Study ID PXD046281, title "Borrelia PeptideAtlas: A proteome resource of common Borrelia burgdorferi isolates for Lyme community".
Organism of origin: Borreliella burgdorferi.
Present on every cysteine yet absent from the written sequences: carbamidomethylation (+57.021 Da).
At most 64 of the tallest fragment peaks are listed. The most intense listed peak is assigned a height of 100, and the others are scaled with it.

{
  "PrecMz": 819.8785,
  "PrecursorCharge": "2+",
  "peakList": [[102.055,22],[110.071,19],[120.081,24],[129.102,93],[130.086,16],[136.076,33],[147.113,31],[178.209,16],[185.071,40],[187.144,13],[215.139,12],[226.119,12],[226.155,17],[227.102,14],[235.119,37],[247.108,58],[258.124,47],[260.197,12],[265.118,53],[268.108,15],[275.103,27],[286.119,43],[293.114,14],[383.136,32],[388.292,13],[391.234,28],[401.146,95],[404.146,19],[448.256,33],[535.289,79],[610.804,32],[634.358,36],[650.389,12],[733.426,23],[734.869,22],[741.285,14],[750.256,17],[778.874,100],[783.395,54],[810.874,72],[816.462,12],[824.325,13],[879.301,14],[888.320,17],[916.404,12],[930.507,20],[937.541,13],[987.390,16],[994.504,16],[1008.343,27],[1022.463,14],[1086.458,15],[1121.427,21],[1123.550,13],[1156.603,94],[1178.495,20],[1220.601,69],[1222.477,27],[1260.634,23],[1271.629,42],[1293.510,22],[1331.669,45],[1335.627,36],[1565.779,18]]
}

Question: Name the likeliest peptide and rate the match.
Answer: W[Oxidation]TDPENM[Oxidation]VVSGPFK [99%]

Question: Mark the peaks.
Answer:
* 401.146 = b3-H2O+
* 1156.603 = y11-CH4SO+
* 129.102 = y1-H2O+
* 535.289 = y5+
* 810.874 = precursor-H2O++
* 1220.601 = y11+
* 286.119 = b2-H2O+
* 1271.629 = y12-CH4SO+
* 634.358 = y6+
* 1335.627 = y12+
* 448.256 = y4+
* 610.804 = y11++
* 147.113 = y1+
* 391.234 = y3+
* 120.081 = imm. F
* 733.426 = y7+
* 102.055 = imm. E
* 930.507 = y9-CH4SO+
* 888.320 = b7-H2O+
* 994.504 = y9+
* 130.086 = y1-NH3+
* 987.390 = b8-H2O+
* 1086.458 = b9-H2O+
* 741.285 = b6-H2O+
* 1123.550 = y10+
* 816.462 = y8-CH4SO+